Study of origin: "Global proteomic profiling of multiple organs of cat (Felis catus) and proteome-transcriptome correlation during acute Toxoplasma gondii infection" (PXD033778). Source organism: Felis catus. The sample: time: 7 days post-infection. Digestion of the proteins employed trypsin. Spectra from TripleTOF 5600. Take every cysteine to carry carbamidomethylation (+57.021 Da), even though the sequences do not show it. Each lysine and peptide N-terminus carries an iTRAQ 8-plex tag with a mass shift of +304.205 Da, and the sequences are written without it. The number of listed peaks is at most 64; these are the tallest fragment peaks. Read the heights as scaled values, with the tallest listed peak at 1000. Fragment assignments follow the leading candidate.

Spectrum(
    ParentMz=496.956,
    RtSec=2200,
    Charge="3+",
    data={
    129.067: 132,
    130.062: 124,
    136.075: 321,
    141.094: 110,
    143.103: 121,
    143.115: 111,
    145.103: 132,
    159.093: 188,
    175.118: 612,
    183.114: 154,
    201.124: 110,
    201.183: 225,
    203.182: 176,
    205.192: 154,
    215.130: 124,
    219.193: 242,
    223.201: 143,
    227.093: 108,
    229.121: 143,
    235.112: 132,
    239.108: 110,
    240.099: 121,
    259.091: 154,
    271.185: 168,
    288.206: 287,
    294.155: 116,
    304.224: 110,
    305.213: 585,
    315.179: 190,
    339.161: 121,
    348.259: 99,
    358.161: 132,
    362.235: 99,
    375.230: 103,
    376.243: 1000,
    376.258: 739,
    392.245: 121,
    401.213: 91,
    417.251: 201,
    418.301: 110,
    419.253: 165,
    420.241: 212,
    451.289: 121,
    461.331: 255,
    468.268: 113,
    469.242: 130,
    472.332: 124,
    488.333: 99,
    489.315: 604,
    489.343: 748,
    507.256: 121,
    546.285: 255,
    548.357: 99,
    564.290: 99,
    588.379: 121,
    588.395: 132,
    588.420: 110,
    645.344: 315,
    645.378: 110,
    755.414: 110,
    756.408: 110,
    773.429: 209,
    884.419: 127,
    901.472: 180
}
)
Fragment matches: 175.12 -> y1 +R, 288.21 -> y2 +L, 417.25 -> y3 +E, 546.29 -> y4 +E, 773.43 -> y6 +QV, 901.47 -> y7 +Q, 376.24 -> b1 +A, 489.34 -> b2 +L, 588.40 -> b3 +V, 755.41 -> y6-H2O, 348.26 -> a1, 461.33 -> a2, 358.16 -> internal VEE, 305.21 -> cleaved tag
Leading candidate: ALVQQVEELR
Conf.: 0.99
Chemical formula: C58[13C]7H113N18[15N]O20
Intensity explained: 37%
Protein: Apolipoprotein A-IV (APOA4, M3W955)
Residues: 317-326
Observed mass: 1487.846 Da